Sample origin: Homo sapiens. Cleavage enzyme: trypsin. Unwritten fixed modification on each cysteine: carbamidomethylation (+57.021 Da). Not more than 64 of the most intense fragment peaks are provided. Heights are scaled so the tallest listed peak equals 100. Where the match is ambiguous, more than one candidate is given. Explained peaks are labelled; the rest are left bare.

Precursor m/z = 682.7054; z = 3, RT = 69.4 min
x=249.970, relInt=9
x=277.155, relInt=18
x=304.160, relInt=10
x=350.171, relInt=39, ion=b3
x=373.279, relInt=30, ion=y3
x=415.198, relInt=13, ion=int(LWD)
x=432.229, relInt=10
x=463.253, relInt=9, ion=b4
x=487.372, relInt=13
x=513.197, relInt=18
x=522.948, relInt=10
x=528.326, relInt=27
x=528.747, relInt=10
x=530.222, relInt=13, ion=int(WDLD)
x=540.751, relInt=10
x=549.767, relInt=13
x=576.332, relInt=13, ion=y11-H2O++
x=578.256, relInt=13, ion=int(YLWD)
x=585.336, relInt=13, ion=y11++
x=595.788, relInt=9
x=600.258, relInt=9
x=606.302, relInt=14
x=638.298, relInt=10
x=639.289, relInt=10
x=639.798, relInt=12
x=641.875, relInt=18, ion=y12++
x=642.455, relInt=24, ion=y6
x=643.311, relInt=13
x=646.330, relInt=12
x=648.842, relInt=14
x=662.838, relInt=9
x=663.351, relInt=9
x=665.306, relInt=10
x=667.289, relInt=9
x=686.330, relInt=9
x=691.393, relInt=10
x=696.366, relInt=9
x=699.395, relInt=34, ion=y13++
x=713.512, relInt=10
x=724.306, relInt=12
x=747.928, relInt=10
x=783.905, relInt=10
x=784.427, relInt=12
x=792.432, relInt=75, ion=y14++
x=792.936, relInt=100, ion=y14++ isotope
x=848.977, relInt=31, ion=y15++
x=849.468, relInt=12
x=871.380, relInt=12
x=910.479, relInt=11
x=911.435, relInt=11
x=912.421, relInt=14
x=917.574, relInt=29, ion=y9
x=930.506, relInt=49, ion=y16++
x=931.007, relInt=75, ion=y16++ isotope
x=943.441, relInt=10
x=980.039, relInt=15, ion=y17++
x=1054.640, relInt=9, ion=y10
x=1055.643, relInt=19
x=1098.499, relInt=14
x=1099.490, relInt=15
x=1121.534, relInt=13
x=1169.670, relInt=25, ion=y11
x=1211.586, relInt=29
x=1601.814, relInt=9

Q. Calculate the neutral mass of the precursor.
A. 2045.094 Da, where the mass equals 3 times (m/z − 1.00728).

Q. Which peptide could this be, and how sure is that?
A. SVYLWDLDHGFAGVILIK (almost certain, 99%)